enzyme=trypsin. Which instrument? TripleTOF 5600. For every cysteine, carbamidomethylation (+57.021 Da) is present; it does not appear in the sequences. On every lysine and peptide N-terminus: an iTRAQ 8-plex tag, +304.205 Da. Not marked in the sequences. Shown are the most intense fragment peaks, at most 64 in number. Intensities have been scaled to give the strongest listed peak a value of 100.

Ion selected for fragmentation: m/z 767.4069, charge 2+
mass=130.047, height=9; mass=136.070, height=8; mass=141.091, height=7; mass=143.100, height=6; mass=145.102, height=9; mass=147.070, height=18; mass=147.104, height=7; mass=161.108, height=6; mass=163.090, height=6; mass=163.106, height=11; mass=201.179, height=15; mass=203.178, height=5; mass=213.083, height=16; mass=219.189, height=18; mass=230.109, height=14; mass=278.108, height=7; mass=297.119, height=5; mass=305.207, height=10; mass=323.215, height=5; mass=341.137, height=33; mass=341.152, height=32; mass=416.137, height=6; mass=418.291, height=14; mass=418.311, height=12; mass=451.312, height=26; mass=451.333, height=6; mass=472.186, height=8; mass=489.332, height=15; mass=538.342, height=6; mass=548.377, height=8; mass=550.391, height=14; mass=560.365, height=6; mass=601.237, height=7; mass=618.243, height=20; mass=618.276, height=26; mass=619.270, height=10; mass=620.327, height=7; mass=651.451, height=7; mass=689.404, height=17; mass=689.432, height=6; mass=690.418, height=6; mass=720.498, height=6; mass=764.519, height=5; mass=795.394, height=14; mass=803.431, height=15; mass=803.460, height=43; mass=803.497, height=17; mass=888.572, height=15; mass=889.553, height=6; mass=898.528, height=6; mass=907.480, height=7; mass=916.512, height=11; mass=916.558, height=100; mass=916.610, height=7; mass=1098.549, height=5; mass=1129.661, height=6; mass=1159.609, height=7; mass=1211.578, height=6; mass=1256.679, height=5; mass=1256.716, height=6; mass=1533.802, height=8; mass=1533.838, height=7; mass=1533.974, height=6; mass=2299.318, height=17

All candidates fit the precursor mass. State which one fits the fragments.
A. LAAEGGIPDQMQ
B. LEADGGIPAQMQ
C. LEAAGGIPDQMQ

A, sequence LAAEGGIPDQMQ.

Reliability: 0.99
Interpreted peaks:
mz,ion
130.047,y1-NH3
418.291,b1
472.186,PDQM internal
489.332,b2
560.365,b3
601.237,y5-NH3
618.243,y5
689.404,b4
803.460,b6
898.528,b7-H2O
916.558,b7
1256.679,b10